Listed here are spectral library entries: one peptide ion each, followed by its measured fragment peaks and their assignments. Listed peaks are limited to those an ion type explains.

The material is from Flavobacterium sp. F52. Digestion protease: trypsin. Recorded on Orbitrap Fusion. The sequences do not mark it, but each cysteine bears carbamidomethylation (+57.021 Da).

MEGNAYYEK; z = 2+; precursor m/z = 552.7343
233.100 10% a2
243.108 6% int(GNA)
258.146 12% y2-H2O
261.092 8% b2
406.173 6% int(GNAY)
439.218 38% y3
602.278 30% y4
673.319 24% y5
844.379 100% y7
955.415 10% y8-H2O
956.410 12% y8-NH3
973.426 38% y8
Confidence: 99%

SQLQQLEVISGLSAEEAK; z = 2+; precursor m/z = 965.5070
216.100 13% b2
457.240 49% b4
547.269 20% y5
585.295 42% b5
634.300 24% y6
698.384 22% b6
792.410 12% y15-H2O^2+
804.411 41% y8
810.391 11% b7-NH3
827.423 23% b7
873.444 13% y9-H2O
891.444 100% y9
926.491 32% b8
956.498 11% precursor-H2O^2+
1004.528 43% y10
1039.588 11% b9
1103.582 10% y11
1232.627 22% y12
Confidence: 99%